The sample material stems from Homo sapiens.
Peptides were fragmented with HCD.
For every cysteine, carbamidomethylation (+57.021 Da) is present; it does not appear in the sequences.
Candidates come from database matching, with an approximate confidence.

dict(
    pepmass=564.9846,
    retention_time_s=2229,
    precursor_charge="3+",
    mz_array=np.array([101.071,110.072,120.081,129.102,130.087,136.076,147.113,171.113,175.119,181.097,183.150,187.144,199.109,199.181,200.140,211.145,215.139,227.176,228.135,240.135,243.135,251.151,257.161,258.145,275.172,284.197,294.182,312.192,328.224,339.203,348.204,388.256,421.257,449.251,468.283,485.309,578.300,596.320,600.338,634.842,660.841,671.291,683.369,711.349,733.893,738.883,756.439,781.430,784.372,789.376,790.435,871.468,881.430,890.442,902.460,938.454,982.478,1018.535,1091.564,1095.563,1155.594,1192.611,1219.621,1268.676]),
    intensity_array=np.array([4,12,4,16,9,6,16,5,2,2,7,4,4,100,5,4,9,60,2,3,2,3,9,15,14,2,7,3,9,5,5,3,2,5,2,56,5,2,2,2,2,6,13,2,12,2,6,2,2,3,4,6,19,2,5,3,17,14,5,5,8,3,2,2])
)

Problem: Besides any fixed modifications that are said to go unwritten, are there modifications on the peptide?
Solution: No reportable modification.

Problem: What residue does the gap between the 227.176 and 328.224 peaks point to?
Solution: The step is 101.048; threonine (T) has residue mass 101.048 and matches it.

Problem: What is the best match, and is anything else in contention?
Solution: ILTPLHFDRDPLQK
Conf.: 0.99

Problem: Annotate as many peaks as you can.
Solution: 147.113 -> y(1) | 275.172 -> y(2) | 388.256 -> y(3) | 485.309 -> y(4) | 600.338 -> y(5) | 756.439 -> y(6) | 871.468 -> y(7) | 1018.535 -> y(8) | 1155.594 -> y(9) | 578.300 -> y(9)(2+) | 1268.676 -> y(10) | 634.842 -> y(10)(2+) | 683.369 -> y(11)(2+) | 733.893 -> y(12)(2+) | 790.435 -> y(13)(2+) | 227.176 -> b(2) | 328.224 -> b(3) | 129.102 -> y(1)-H2O | 130.087 -> y(1)-NH3 | 257.161 -> y(2)-H2O | 258.145 -> y(2)-NH3 | 468.283 -> y(4)-NH3 | 781.430 -> y(13)-H2O(2+) | 199.181 -> a(2) | 171.113 -> TP-CO internal | 181.097 -> TP-H2O internal | 183.150 -> PL-CO internal | 187.144 -> LT-CO internal | 199.109 -> TP internal | 211.145 -> PL internal | 215.139 -> LT internal | 251.151 -> LH internal | 294.182 -> LTP-H2O internal | 312.192 -> LTP internal | 339.203 -> PLQ internal | 348.204 -> PLH internal | 449.251 -> TPLH internal | 101.071 -> immonium Q | 110.072 -> immonium H | 120.081 -> immonium F

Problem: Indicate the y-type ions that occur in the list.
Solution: y1, y2, y3, y4, y5, y6, y7, y8, y9, y10, y11, y12 and y13.

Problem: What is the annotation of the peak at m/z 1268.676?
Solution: Identity of m/z 1268.676: y(10) - the last 10 residues (LHFDRDPLQK), charge 1+.

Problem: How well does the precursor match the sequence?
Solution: Theoretical m/z 564.9859; mass error -2.3 ppm.